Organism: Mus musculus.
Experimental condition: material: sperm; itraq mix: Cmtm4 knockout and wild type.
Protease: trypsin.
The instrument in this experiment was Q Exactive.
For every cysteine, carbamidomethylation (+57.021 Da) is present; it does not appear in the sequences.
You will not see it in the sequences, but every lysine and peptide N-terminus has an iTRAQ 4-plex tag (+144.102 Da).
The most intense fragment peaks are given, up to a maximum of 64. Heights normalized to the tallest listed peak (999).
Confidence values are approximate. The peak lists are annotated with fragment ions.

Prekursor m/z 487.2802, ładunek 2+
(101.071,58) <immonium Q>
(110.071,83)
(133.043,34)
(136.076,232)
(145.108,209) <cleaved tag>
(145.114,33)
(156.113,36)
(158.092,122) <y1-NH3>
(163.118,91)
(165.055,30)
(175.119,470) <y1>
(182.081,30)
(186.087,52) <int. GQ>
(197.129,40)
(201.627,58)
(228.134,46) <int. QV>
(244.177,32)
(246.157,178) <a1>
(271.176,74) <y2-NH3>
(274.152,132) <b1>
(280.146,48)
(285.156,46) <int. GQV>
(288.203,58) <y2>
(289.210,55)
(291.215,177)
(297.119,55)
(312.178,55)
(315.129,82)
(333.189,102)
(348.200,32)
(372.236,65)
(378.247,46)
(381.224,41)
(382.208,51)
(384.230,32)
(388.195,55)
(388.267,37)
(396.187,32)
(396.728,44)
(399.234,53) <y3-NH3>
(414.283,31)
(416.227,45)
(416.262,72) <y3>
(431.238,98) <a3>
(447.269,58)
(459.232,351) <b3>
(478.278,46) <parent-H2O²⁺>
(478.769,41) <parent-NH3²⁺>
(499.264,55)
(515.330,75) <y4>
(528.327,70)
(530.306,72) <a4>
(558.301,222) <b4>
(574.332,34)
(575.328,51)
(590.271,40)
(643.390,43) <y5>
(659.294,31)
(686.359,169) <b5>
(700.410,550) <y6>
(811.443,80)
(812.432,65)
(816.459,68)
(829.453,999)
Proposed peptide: EGQVQLR 99%
Modified residues: only the fixed ones
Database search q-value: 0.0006
Organism: Mus musculus
Observed mass: 972.546 Da
Residues the ladder does not order: none